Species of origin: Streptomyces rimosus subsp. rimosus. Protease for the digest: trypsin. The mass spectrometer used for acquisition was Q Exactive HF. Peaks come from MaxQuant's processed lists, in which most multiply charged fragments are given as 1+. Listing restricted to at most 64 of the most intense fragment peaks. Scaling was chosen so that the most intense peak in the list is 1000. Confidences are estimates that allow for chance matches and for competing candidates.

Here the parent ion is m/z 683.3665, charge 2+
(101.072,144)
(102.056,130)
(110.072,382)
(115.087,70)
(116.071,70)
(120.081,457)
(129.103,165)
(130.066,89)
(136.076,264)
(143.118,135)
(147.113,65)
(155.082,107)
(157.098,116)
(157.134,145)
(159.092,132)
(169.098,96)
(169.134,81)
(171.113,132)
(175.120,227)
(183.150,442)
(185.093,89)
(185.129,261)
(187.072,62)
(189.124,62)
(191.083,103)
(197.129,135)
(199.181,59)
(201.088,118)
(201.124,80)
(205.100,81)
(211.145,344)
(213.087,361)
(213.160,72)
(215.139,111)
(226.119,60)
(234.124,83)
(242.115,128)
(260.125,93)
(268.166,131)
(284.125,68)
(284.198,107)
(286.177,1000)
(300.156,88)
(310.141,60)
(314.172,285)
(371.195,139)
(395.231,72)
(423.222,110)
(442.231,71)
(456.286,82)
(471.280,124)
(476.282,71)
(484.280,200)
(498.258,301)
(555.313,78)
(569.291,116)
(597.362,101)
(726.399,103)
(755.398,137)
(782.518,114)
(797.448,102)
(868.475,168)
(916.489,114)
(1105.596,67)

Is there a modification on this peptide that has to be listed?
No modifications to list.

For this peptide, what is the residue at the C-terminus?
G (glycine).

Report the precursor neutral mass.
In daltons, 1364.718, from (m/z − 1.00728) × 2.

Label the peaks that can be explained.
y3: 286.177
y5: 498.258
b3: 314.172
b2: 185.129
b5: 484.280
b9: 868.475
a2: 157.134
AELG internal: 371.195
y2-H2O: 171.113
y3-H2O: 268.166
E immonium: 102.056
y6: 569.291
PDPL internal: 423.222
LGI internal: 284.198
b7: 726.399
b8: 797.448
b6: 597.362
ELG internal: 300.156
a5: 456.286
APD internal: 284.125
y2: 189.124
PDP internal: 310.141

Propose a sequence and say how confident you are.
LAELGIEAAPDPLG (confidence 99%)

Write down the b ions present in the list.
b2, b3, b5, b6, b7, b8 and b9.

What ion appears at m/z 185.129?
The peak at m/z 185.129 is the ion b2, which here means the first 2 residues (LA), charge 1+.

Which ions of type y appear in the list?
y2, y3, y5 and y6.